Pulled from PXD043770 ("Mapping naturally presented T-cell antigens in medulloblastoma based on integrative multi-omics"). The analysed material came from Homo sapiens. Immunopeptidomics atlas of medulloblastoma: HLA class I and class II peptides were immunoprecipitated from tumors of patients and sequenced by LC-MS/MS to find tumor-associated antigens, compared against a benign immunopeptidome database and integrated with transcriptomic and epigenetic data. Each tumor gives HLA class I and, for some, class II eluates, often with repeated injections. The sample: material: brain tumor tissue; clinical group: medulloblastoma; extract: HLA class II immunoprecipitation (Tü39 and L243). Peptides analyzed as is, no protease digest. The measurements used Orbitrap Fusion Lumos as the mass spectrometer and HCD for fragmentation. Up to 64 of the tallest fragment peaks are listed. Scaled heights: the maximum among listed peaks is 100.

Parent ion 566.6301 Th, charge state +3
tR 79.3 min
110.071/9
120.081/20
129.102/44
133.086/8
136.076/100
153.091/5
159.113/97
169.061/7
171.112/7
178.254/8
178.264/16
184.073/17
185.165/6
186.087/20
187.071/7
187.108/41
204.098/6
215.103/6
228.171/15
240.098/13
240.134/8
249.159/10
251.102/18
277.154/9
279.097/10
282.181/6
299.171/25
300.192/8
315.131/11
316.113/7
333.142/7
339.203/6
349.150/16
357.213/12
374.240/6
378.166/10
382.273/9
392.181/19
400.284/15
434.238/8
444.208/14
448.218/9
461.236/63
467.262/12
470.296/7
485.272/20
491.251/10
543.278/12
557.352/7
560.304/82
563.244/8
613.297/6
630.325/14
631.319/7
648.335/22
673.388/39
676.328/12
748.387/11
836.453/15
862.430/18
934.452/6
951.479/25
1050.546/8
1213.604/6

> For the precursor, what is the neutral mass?
Multiplying (m/z − 1.00728) by 3 gives a neutral mass of 1696.868 Da.

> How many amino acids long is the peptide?
It contains 15 residues.

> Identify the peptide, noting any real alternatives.
SVIGQYVDYLVKEQG (0.99)

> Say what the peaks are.
mz,ion
204.098,y2 +QG
333.142,y3 +E
461.236,y4 +K
560.304,y5 +V
673.388,y6 +L
836.453,y7 +Y
951.479,y8 +D
1050.546,y9 +V
1213.604,y10 +Y
187.108,b2 +SV
300.192,b3 +I
357.213,b4 +G
485.272,b5 +Q
648.335,b6 +Y
862.430,b8 +VD
186.087,y2-H2O
187.071,y2-NH3
315.131,y3-H2O
316.113,y3-NH3
444.208,y4-NH3
543.278,y5-NH3
934.452,y8-NH3
282.181,b3-H2O
339.203,b4-H2O
467.262,b5-H2O
630.325,b6-H2O
159.113,a2
171.112,int IG
215.103,int VD
228.171,int VK
249.159,int YL-CO
251.102,int DY-CO
277.154,int YL
279.097,int DY
299.171,int IGQ
349.150,int GQY
378.166,int YVD
392.181,int DYL
448.218,int GQYV
470.296,int LVKE
491.251,int VDYL
136.076,Y immonium

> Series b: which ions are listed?
b2, b3, b4, b5, b6 and b8.

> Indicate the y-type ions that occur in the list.
y2, y3, y4, y5, y6, y7, y8, y9 and y10.

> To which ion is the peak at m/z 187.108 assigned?
m/z 187.108 is assigned as b2, that is, the first 2 residues (SV), charge 1+.

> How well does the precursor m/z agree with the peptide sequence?
Calculated m/z: 566.6297; error: +0.7 ppm.